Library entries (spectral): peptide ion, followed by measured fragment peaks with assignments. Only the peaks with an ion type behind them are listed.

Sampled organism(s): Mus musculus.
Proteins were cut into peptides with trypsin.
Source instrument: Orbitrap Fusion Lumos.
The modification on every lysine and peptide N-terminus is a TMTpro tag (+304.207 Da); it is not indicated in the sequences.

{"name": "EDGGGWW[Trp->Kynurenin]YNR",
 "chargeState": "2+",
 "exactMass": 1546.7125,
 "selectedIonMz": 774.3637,
 "msms": [[136.075, 9, "imm Y"], [158.092, 7, "y1-17"], [159.091, 18, "imm W"], [175.119, 38, "y1"], [244.108, 6, "GW internal"], [272.135, 14, "y2-17"], [289.161, 6, "y2"], [305.214, 17, "cleaved tag"], [434.257, 11, "b1"], [549.283, 19, "b2"], [625.272, 39, "y4-17"], [720.348, 23, "b5"], [878.428, 6, "a6"], [906.428, 8, "b6"], [982.415, 7, "y8-17"], [999.440, 100, "y8"], [1096.497, 10, "b7"], [1114.467, 23, "y9"]]}
Confidence: 90%